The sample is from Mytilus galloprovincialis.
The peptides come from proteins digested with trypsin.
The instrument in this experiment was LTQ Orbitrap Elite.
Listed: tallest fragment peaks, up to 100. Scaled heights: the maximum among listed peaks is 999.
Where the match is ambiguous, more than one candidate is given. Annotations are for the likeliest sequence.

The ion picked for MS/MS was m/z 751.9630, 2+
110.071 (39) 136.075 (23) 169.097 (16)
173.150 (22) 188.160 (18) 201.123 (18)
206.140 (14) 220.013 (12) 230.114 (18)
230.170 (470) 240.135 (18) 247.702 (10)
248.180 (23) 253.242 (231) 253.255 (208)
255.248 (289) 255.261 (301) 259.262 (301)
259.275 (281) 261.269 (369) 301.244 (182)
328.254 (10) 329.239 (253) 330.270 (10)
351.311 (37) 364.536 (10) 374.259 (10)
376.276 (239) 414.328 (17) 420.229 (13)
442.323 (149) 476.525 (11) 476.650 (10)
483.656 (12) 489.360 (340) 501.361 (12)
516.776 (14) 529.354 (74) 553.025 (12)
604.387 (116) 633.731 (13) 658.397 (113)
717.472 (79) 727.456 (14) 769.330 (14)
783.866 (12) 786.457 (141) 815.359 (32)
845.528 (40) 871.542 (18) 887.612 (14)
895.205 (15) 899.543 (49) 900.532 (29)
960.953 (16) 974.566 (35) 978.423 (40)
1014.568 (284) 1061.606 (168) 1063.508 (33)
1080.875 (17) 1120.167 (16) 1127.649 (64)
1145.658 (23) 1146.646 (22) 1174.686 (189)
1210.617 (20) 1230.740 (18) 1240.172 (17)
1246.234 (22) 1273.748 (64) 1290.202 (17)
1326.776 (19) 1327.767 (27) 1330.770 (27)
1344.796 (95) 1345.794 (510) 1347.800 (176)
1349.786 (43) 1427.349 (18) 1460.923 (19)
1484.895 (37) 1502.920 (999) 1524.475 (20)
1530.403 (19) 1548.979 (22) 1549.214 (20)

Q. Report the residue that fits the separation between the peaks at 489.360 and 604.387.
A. Spacing 115.027 -> aspartate (D), residue mass 115.027.

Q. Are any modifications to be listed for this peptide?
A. Yes, as follows: a TMT 6/10/11-plex tag on the N-terminus and a TMT 6/10/11-plex tag on K9.

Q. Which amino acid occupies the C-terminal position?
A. Lysine [K].

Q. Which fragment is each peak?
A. 376.276 y(1), 489.360 y(2), 604.387 y(3), 717.472 y(4), 845.528 y(5), 974.566 y(6), 1061.606 y(7), 1174.686 y(8), 329.239 b(1), 442.323 b(2), 529.354 b(3), 658.397 b(4), 786.457 b(5), 899.543 b(6), 1014.568 b(7), 1127.649 b(8), 301.244 a(1), 414.328 a(2), 501.361 a(3), 871.542 a(6), 1502.920 p, 230.170 cleaved tag

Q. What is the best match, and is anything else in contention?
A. [TMT6plex]-VLSEQLDIK[TMT6plex] - 99%

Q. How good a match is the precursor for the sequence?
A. Calculated m/z 751.9633 implies an error of -0.5 ppm.

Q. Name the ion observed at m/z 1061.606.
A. m/z 1061.606: y(7), the last 7 residues (SEQLDIK), charge 1+.

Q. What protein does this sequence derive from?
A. Protoporphyrinogen oxidase (MGAL_10B002553, A0A8B6GG85), residues 404 to 412.

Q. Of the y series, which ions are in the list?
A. y1, y2, y3, y4, y5, y6, y7 and y8.